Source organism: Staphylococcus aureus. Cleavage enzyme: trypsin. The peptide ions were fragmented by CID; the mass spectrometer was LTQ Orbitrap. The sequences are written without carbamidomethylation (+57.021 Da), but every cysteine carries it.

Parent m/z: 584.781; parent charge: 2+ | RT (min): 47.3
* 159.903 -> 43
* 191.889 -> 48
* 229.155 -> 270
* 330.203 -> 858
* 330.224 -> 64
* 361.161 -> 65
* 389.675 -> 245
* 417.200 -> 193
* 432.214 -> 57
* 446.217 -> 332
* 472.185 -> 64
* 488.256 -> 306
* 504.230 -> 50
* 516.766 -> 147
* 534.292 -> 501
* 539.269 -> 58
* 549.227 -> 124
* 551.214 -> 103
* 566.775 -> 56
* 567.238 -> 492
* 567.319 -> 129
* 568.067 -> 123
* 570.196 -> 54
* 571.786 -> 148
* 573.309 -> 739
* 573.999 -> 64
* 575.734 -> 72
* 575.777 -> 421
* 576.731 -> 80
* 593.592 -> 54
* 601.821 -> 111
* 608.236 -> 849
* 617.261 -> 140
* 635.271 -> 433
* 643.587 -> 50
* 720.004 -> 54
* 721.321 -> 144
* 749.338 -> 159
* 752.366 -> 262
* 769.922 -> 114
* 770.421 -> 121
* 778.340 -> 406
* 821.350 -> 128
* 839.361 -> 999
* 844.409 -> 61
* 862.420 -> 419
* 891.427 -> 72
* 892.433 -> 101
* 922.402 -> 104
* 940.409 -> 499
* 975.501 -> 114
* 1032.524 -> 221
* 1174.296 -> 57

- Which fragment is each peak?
  y_2 = 229.155, y_3 = 330.203, b_4 = 417.200, b_5 = 504.230, y_5 = 534.292, parent-H2O^2+ = 575.777, b_6-H2O = 617.261, b_6 = 635.271, y_7 = 752.366, b_8-H2O = 821.350, b_8 = 839.361, b_9-H2O = 922.402, b_9 = 940.409

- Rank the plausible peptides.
  1. SIDTSMGFTPL	99%